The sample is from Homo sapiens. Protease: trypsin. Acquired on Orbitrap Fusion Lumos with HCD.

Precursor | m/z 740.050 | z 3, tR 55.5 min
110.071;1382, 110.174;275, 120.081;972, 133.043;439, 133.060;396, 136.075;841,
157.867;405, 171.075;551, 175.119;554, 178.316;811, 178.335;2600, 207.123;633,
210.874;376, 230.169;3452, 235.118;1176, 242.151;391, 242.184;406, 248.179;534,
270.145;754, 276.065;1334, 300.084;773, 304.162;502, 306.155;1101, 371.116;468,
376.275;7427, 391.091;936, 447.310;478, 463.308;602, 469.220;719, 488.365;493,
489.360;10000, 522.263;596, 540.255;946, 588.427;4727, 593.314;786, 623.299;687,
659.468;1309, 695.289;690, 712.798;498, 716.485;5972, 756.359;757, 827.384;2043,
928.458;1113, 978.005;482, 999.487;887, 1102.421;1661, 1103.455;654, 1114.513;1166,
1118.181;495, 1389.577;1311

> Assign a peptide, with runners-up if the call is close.
STVPHAYATADC(cam)DLGAVLK(tmt)
Reliability: 99%

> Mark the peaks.
110.071 [imm. H]; 133.043 [imm. C(cam)]; 136.075 [imm. Y]; 171.075 [b2-H2O]; 207.123 [PH-CO internal]; 230.169 [tag ion]; 235.118 [PH internal]; 242.151 [LGA internal]; 270.145 [b3-H2O]; 276.065 [DC(cam) internal]; 306.155 [PHA internal]; 376.275 [y1]; 391.091 [DC(cam)D internal]; 469.220 [PHAY internal]; 489.360 [y2]; 522.263 [b5]; 540.255 [PHAYA internal]; 588.427 [y3]; 659.468 [y4]; 695.289 [b13(2+)]; 716.485 [y5]; 756.359 [b7]; 928.458 [b9]; 999.487 [b10]; 1114.513 [b11]; 1389.577 [b13]

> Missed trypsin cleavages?
Zero missed sites.